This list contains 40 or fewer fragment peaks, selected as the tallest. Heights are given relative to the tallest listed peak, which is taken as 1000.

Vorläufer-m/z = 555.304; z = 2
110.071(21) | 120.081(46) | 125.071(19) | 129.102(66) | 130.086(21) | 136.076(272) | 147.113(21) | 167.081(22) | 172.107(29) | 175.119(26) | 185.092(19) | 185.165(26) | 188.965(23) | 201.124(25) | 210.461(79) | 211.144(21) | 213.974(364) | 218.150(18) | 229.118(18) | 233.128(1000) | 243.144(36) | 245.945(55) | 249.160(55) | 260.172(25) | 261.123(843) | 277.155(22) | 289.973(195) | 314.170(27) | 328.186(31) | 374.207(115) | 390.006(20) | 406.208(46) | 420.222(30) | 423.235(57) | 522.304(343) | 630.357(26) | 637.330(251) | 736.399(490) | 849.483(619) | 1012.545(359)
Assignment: PYIVDVYAR(me), 85%
Share of listed intensity explained: 80%; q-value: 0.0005; Protein match: Enolase (eno, P37869); Taxon: Bacillus subtilis; Precursor neutral mass: 1108.593 Da
Fragment annotation:
110.071(21) "unassigned" | 120.081(46) "unassigned" | 125.071(19) "unassigned" | 129.102(66) "unassigned" | 130.086(21) "unassigned" | 136.076(272) "imm. Y" | 147.113(21) "unassigned" | 167.081(22) "unassigned" | 172.107(29) "y1-NH3" | 175.119(26) "unassigned" | 185.092(19) "unassigned" | 185.165(26) "unassigned" | 188.965(23) "unassigned" | 201.124(25) "unassigned" | 210.461(79) "unassigned" | 211.144(21) "unassigned" | 213.974(364) "unassigned" | 218.150(18) "unassigned" | 229.118(18) "unassigned" | 233.128(1000) "a2" | 243.144(36) "y2-NH3" | 245.945(55) "unassigned" | 249.160(55) "int(YI-CO)" | 260.172(25) "y2" | 261.123(843) "b2" | 277.155(22) "int(YI)" | 289.973(195) "unassigned" | 314.170(27) "int(VDV)" | 328.186(31) "int(IVD)" | 374.207(115) "b3" | 390.006(20) "unassigned" | 406.208(46) "y3-NH3" | 420.222(30) "unassigned" | 423.235(57) "y3" | 522.304(343) "y4" | 630.357(26) "unassigned" | 637.330(251) "y5" | 736.399(490) "y6" | 849.483(619) "y7" | 1012.545(359) "y8"

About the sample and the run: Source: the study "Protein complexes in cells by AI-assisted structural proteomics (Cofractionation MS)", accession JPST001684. The sample analysed here came from Bacillus subtilis subsp. subtilis str. 168. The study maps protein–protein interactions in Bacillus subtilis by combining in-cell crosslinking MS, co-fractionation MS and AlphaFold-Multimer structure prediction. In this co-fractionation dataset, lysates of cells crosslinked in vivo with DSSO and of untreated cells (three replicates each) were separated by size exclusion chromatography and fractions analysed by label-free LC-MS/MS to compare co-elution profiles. The sample: strain: 168. The peptides come from proteins digested with trypsin. The experiment used Q Exactive as its mass spectrometer.